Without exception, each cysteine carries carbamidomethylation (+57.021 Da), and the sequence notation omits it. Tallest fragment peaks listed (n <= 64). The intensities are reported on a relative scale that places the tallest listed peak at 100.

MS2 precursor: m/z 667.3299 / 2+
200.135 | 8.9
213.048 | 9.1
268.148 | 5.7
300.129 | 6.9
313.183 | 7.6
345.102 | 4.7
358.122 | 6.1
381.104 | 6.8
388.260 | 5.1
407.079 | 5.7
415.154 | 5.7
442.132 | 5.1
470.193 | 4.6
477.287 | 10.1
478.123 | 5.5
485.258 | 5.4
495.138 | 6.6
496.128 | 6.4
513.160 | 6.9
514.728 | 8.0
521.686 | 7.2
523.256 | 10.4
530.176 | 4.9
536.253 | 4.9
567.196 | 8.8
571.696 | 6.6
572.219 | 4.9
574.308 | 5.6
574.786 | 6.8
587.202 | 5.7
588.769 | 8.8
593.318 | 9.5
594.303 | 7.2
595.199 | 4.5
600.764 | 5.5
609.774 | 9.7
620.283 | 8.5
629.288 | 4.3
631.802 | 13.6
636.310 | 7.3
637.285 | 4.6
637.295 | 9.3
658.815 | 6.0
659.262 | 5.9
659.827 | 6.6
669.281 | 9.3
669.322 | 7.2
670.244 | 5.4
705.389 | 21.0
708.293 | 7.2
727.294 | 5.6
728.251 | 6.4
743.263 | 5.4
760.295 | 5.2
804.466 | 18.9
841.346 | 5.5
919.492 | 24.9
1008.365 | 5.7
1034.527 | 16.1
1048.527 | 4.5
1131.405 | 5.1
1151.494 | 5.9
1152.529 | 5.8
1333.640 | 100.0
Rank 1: ANNDDVLDMAKK (90%)
Calculated monoisotopic mass: 1332.6344 Da | Precursor mass error: +8.2 ppm | Matched intensity: 44% | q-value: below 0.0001 | From protein: beta-glucosidase (SAMN05444388_11717, A0A1M5VEF9) | Residues: 385-396 | Species: Flavobacterium johnsoniae | Precursor neutral mass: 1332.645 Da
Annotation: 477.287 (y4), 705.389 (y6), 804.466 (y7), 919.492 (y8), 1034.527 (y9), 574.786 (y10(2+)), 631.802 (y11(2+)), 300.129 (b3), 415.154 (b4), 530.176 (b5), 574.308 (y5-H2O), 513.160 (b5-NH3), 658.815 (p-NH3(2+)), 1333.640 (p), 345.102 (internal-NDD)

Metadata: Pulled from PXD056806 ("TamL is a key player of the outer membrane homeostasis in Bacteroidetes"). Organism: Flavobacterium johnsoniae. Sample details: medium: CYE medium. Proteins were subjected to digestion with trypsin. The measurements were made on timsTOF Pro.